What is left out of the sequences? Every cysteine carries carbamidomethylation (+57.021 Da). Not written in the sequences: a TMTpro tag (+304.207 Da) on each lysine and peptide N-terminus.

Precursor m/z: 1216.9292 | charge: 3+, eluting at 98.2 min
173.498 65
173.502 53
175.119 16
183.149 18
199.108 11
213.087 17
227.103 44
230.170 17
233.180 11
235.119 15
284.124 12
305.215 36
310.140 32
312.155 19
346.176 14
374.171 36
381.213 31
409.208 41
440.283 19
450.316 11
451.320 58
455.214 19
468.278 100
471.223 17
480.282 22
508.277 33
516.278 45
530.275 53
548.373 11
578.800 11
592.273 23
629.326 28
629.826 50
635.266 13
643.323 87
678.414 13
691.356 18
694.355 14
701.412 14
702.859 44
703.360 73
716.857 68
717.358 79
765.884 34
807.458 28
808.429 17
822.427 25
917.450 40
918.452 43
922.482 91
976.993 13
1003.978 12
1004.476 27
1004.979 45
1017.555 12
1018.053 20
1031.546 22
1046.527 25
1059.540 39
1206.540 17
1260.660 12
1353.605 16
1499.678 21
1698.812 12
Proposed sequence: YPLEDHPEFPLPPDVVFFCQPEGCLSVR
Confidence: good, 90%
Chemical formula: C162[13C]7H247N37[15N]2O47S2
Bond coverage: 13 of 27
From protein: MAP kinase-activating death domain protein (Madd, O08873)
Protein's organism: Rattus norvegicus
Order not shown by the fragments: P2-L3, P10-L11, P12-V16, F17-Q20, P21-E22, G23-V27
Fragment assignments: 468.28 -> b1+, 922.48 -> b5+, 643.32 -> b8++, 717.36 -> b9++ iso1, 716.86 -> b9++, 530.28 -> b6++, 1004.98 -> y17++ iso2, 918.45 -> y8+ iso1, 409.21 -> int PPDV, 917.45 -> y8+, 1059.54 -> b6+, 374.17 -> int PEF, 305.22 -> intact tag, 508.28 -> int PPDVV, 310.14 -> int PPD, 807.46 -> b4+, 1004.48 -> y17++ iso1, 592.27 -> int PLEDH, 1031.55 -> a6+, 1499.68 -> y12+, 440.28 -> a1+, 455.21 -> int PLED, 312.16 -> int PDV, 691.36 -> y6+, 471.22 -> int PEFP, 175.12 -> y1+, 678.41 -> b3+, 284.12 -> int PEG, 1003.98 -> y17++, 578.80 -> b7++

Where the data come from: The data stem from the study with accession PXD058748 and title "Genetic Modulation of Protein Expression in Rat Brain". Sample: Rattus norvegicus. Sample conditions: material: whole brain. Protein cleavage by trypsin. Spectra from Orbitrap Fusion, fragmentation method HCD.